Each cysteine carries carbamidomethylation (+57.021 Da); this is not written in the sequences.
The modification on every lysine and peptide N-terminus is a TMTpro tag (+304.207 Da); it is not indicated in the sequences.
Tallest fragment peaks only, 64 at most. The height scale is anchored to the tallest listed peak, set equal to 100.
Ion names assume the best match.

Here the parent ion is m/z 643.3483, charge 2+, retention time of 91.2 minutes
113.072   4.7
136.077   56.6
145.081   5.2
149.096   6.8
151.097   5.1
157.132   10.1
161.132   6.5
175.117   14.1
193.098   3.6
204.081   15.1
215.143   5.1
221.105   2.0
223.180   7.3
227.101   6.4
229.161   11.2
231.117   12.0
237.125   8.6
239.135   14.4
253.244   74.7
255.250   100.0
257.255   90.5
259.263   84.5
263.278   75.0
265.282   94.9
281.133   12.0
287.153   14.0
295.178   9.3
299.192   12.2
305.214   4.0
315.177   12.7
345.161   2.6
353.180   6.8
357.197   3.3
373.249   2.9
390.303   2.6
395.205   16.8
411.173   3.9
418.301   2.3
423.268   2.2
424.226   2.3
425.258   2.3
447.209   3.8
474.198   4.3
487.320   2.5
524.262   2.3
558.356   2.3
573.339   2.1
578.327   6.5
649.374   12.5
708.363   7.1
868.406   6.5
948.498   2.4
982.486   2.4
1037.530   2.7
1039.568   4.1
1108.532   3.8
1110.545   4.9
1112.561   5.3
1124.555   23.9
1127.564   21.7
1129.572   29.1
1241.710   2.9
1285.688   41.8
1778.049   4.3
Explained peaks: y1 +R = 175.117; y3 +GY = 395.205; y6 +ALE = 708.363; y7 +C = 868.406; b1 +I = 418.301; b2 +C = 578.327; b3 +A = 649.374; b6 +LEG = 948.498; a1 = 390.303; prec = 1285.688; imm. Y = 136.077; intact tag = 305.214
Sequence: ICALEGYR
Confidence in the match: 90%
Mods: only the fixed ones
Elemental formula: C50[13C]7H93N13[15N]2O16S
Theoretical neutral mass: 1284.6821 Da
Error: -0.0 ppm
Intensity explained: 17%

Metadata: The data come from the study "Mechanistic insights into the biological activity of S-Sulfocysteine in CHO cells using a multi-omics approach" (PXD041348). Sampled organism(s): Cricetulus griseus. Sample conditions: run type: fraction series; strain: CHO-K1 GS; material: cells; extract: tryptic peptides, high pH reversed-phase fraction; fraction: fraction 3. Peptides were produced with trypsin as the protease. Data acquired on timsTOF Pro.